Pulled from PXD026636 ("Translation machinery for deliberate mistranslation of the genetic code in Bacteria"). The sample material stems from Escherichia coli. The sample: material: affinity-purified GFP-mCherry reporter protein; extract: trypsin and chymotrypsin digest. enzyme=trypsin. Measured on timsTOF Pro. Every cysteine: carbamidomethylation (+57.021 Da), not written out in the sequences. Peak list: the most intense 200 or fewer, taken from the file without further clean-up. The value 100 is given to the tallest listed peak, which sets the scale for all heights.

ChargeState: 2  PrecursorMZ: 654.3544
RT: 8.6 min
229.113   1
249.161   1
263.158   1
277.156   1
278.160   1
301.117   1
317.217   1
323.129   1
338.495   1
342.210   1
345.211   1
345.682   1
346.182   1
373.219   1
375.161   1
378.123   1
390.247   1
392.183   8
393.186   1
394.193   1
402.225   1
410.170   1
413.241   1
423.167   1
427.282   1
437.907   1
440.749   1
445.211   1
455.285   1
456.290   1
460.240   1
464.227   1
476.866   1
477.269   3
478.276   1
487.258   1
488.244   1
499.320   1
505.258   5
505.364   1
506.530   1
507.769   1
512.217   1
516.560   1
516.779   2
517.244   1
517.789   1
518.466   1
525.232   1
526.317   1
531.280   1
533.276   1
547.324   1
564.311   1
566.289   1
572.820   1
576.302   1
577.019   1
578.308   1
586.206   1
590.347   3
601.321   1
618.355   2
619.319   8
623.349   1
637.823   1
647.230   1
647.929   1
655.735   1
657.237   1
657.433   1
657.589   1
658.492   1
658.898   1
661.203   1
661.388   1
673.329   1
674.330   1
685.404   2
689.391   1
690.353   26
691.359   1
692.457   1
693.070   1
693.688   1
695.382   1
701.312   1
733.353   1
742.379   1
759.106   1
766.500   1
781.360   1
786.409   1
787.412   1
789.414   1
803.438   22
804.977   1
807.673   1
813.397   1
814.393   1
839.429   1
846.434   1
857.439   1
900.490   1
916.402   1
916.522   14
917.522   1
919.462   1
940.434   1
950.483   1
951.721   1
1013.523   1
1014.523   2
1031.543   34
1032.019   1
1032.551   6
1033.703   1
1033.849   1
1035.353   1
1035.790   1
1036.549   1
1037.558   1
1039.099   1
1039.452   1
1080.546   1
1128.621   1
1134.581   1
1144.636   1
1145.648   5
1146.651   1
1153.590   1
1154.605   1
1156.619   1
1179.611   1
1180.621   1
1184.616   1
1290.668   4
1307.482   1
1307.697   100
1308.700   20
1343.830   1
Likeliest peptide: YLDLIANDKSR (confident)
Molecular formula: C57H94N16O19 | Calculated monoisotopic mass: 1306.6881 Da | Share of listed intensity explained: 85% | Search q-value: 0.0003 | Observed mass: 1306.694 Da | Order not shown by the fragments: K9-R11
Identified fragments:
- 1307.697: p
- 1031.543: y9
- 690.353: y6
- 803.438: b7
- 1308.700: p iso1
- 916.522: y8
- 392.183: b3
- 619.319: y5
- 1032.551: y9 iso1
- 505.258: b4
- 477.269: a4
- 1014.523: y9-NH3
- 618.355: b5
- 390.247: y3
- 786.409: b7-NH3
- 572.820: y10++
- 249.161: a2
- 691.359: y6 iso1
- 277.156: b2
- 488.244: y4-NH3
- 507.769: y9-NH3++
- 787.412: b7-NH3 iso1
- 1144.636: y10
- 345.682: y6++
- 1013.523: y9-H2O
- 402.225: y7++
- 301.117: internal AND
- 413.241: internal DLIA
- 689.391: b6
- 346.182: y6++ iso1
- 373.219: y3-NH3
- 564.311: y10-NH3++
- 487.258: b4-H2O
- 673.329: y6-NH3
- 478.276: a4 iso1
- 278.160: b2 iso1
- 455.285: internal LDLI
- 917.522: y8 iso1
- 393.186: b3 iso1